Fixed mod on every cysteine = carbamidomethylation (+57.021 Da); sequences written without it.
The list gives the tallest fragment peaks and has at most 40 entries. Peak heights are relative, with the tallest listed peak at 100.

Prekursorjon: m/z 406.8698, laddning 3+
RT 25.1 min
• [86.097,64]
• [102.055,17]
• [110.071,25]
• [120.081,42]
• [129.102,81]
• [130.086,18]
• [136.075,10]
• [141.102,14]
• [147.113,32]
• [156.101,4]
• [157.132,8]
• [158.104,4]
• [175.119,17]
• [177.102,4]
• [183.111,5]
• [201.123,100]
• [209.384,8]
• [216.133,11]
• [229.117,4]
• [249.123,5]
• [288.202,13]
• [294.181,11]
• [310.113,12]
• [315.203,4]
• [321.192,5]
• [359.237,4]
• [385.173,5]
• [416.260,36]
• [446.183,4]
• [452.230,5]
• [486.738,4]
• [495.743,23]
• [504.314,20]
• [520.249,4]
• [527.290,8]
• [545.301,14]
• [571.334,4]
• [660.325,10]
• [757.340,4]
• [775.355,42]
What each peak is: a2 (201.123); imm L/I (86.097); y7 (775.355); y4 (416.260); y9++ (495.743); imm E (102.055); y1 (175.119); y5 (545.301); y2 (288.202); int. SK (216.133); y6 (660.325); y5-H2O (527.290); y8++ (452.230); y3 (359.237); y7-H2O (757.340); y9-H2O++ (486.738); int. SKDD (446.183); b2 (229.117)
Suggested sequence: DLSKDDEGALR (high)
Molecular formula: C49H83N15O21; Theoretical neutral mass: 1217.5888 Da; Precursor error: -1.0 ppm; Matched intensity: 54%; Backbone bonds with an ion: 9 of 10

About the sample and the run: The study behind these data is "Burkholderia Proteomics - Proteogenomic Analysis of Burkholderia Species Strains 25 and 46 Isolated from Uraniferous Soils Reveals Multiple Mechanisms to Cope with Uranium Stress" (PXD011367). The sample derives from Burkholderia sp. H5.7(2011). Experimental condition: strain: SRS-46; genome: SAMN08567954; material: cells; treatment: untreated (no uranium); dose: 0 µM uranium; time: 1 day; medium: 4 M medium with 0.04% yeast extract. Proteins were cut into peptides with trypsin. Run on Q Exactive.